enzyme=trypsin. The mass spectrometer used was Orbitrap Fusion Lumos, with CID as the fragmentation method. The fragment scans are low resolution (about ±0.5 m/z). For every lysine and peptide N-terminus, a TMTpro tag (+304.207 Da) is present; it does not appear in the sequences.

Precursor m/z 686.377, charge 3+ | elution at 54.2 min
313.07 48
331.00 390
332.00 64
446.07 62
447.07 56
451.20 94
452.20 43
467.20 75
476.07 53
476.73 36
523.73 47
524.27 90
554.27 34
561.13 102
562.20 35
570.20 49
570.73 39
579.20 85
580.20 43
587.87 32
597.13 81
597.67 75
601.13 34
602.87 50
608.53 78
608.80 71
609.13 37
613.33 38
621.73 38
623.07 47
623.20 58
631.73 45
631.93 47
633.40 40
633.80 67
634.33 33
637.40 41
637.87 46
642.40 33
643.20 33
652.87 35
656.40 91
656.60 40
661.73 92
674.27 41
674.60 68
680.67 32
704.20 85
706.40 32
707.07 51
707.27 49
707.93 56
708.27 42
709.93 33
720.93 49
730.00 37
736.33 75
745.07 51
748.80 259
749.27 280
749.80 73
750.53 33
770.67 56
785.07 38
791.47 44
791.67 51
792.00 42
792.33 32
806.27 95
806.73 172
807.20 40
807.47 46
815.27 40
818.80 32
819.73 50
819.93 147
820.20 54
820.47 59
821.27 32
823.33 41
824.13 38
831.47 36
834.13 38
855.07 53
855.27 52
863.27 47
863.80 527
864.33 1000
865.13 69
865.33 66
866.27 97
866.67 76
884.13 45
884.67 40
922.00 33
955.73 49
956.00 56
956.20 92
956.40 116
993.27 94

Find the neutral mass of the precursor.
The neutral mass is 2056.109 Da, from (m/z − 1.00728) × 3.

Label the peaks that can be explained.
y3 = 331.00, y4 = 446.07, y5 = 561.13, y6 = 993.27, y8++ = 597.13, y9++ = 661.73, y12++ = 819.93, b3 = 623.20, b4 = 736.33, b5 = 864.33, b8++ = 749.27, b9++ = 806.73, b10++ = 863.80, b12++ = 956.40, y5 M+1 = 562.20

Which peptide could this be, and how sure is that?
NGFIQSLKDDPSQ (prob. 99%)